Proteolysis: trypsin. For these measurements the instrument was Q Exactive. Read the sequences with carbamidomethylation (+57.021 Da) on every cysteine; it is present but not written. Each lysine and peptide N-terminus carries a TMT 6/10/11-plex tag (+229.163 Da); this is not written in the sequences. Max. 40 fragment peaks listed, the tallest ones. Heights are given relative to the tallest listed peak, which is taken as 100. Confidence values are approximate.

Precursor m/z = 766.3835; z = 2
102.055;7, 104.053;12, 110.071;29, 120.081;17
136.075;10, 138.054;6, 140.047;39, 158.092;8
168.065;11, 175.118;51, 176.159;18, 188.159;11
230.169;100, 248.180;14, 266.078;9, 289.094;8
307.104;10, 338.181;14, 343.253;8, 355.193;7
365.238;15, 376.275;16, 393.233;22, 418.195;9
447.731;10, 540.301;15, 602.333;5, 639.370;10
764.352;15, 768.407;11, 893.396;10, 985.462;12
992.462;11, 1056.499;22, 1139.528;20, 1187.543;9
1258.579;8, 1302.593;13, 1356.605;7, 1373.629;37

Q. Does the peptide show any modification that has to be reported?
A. No, there is none to report.

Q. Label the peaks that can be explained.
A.
  175.118 y1 +R
  764.352 y7
  893.396 y8 +E
  992.462 y9 +V
  1139.528 y10 +F
  393.233 b1 +Y
  540.301 b2 +F
  639.370 b3 +V
  768.407 b4 +E
  985.462 b6 +CG
  1056.499 b7 +A
  1187.543 b8 +M
  1258.579 b9 +A
  158.092 y1-NH3
  365.238 a1
  289.094 int. CGA
  102.055 immonium E
  104.053 immonium M
  120.081 immonium F
  136.075 immonium Y
  230.169 tag ion

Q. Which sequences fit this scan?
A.
  YFVECGAMAVR	very strong, 99%

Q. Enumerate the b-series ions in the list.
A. b1, b2, b3, b4, b6, b7, b8 and b9.

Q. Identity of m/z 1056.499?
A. The signal at m/z 1056.499 corresponds to b7, namely the first 7 residues (YFVECGA), charge 1+.

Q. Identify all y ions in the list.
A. y1, y7, y8, y9 and y10.